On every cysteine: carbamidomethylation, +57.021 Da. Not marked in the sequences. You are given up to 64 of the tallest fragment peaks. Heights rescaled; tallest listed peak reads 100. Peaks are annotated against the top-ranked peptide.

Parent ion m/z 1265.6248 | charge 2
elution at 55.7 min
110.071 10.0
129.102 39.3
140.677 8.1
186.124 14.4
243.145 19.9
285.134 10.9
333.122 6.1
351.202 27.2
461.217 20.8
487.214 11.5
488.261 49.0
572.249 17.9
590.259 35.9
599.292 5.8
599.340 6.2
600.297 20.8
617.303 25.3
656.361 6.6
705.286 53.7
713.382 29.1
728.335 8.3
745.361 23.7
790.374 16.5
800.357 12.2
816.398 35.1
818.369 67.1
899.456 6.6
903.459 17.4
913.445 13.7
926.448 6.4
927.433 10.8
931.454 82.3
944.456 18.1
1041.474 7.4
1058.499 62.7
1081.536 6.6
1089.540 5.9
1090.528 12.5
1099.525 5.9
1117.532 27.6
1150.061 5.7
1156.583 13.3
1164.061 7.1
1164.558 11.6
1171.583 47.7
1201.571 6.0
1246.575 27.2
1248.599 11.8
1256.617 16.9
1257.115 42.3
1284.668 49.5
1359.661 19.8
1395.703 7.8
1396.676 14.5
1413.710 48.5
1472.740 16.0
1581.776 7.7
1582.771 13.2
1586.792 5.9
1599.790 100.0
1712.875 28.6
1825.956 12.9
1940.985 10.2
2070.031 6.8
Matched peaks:
m/z 351.202: y3 +FGK
m/z 488.261: y4 +H
m/z 617.303: y5 +E
m/z 745.361: y6 +Q
m/z 816.398: y7 +A
m/z 944.456: y8 +Q
m/z 1058.499: y9 +N
m/z 1171.583: y10 +L
m/z 1284.668: y11 +L
m/z 1413.710: y12 +E
m/z 1599.790: y13 +W
m/z 1712.875: y14 +I
m/z 1825.956: y15 +L
m/z 1940.985: y16 +D
m/z 2070.031: y17 +E
m/z 1156.583: y20²⁺ +GGK
m/z 333.122: b4
m/z 461.217: b5 +K
m/z 590.259: b6 +E
m/z 705.286: b7 +D
m/z 818.369: b8 +L
m/z 931.454: b9 +I
m/z 1117.532: b10 +W
m/z 1246.575: b11 +E
m/z 1359.661: b12 +L
m/z 1472.740: b13 +L
m/z 1586.792: b14 +N
m/z 1090.528: b19²⁺
m/z 1164.061: b20²⁺ +F
m/z 129.102: y1-H2O
m/z 186.124: y2-H2O
m/z 599.292: y5-H2O
m/z 728.335: y6-NH3
m/z 926.448: y8-H2O
m/z 927.433: y8-NH3
m/z 1041.474: y9-NH3
m/z 1395.703: y12-H2O
m/z 1396.676: y12-NH3
m/z 1581.776: y13-H2O
m/z 1582.771: y13-NH3
m/z 572.249: b6-H2O
m/z 800.357: b8-H2O
m/z 913.445: b9-H2O
m/z 1099.525: b10-H2O
m/z 790.374: a8
m/z 903.459: a9
m/z 1089.540: a10
m/z 1256.617: parent-H2O²⁺
m/z 1257.115: parent-NH3²⁺
m/z 243.145: int GGK
m/z 285.134: int HF
m/z 110.071: immonium H
m/z 1164.558: b20²⁺+i
Call: SMGGKEDLIWELLNQAQEHFGK - confident, 99%
Modified residues: none | Monoisotopic mass: 2529.2322 Da | Error: +1.1 ppm | Share of listed intensity explained: 91% | Protein: Serotransferrin (TF, P02787) | Position in protein: 274-295 | Observed mass: 2529.235 Da | Order not shown by the fragments: S1-M2, G21-K22

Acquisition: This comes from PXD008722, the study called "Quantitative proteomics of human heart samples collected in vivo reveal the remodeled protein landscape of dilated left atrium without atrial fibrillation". The analysed material came from Homo sapiens. The sample: material: right atrium biopsy; clinical group: mitral valve regurgitation; fraction: 5. Peptides were produced with trypsin as the protease. The instrument in this experiment was Q Exactive; ions were fragmented by HCD.